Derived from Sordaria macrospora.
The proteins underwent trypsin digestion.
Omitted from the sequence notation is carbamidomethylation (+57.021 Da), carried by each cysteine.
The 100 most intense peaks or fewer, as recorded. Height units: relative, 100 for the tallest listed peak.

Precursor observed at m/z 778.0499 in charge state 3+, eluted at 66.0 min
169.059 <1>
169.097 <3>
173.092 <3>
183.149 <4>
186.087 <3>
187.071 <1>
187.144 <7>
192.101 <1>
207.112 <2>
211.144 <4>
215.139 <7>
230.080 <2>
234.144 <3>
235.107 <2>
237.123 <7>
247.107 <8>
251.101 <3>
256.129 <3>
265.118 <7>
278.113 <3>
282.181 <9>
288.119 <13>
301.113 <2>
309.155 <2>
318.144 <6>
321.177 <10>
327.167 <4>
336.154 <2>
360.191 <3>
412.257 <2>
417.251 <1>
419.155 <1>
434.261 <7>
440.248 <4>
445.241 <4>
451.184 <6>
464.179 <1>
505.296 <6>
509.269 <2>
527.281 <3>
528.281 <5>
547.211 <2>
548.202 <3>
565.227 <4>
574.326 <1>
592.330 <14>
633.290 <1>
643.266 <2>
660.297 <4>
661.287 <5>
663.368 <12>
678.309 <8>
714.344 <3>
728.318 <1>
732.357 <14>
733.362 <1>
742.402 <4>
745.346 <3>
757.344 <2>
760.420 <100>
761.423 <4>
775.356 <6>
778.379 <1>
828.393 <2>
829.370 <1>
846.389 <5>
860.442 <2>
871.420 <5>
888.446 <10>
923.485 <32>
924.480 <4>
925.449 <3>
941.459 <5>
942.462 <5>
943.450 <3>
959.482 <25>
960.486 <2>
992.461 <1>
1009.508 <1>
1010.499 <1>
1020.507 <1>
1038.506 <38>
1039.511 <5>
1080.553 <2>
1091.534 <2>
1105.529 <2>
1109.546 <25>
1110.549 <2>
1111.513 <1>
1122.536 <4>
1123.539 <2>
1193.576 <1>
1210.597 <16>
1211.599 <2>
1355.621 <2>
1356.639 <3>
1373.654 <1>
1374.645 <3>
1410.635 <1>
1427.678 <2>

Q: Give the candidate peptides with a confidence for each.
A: ITYNGEPLAYTADYPASALSSK - 0.99

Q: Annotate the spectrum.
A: 169.06 internal GE-H2O, 169.10 internal PA, 173.09 internal TA, 183.15 internal PL-CO, 187.07 internal GE, 187.14 a2, 207.11 internal AY-CO, 211.14 internal PL, 215.14 b2, 234.14 y2, 235.11 internal AY, 237.12 internal TY-CO, 247.11 internal TY-H2O, 256.13 internal PAS, 265.12 internal TY, 278.11 internal YN, 282.18 internal PLA, 288.12 internal TAD, 301.11 internal NGE, 318.14 internal AYT-H2O, 321.18 y3, 327.17 internal PASA, 336.15 internal AYT, 360.19 b3-H2O, 434.26 y4, 440.25 internal PASAL, 445.24 internal PLAY, 451.18 internal YTAD, 464.18 internal YNGE, 505.30 y5, 527.28 internal PASALS, 592.33 y6, 660.30 b6-H2O, 661.29 b6-NH3, 663.37 y7, 678.31 b6, 714.34 y14-NH3++, 742.40 y8-H2O, 757.34 b7-H2O, 760.42 y8, 761.42 y8 13C, 775.36 b7, 871.42 b8-NH3, 888.45 b8, 923.49 y9, 924.48 y9 13C, 959.48 b9, 960.49 b9 13C, 1020.51 y10-H2O, 1038.51 y10, 1039.51 y10 13C, 1091.53 y11-H2O, 1105.53 b10-NH3, 1109.55 y11, 1110.55 y11 13C, 1122.54 b10, 1123.54 b10 13C, 1193.58 y12-NH3, 1210.60 y12, 1211.60 y12 13C, 1356.64 y13-NH3, 1373.65 y13, 1427.68 y14-NH3

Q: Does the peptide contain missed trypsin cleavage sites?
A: None.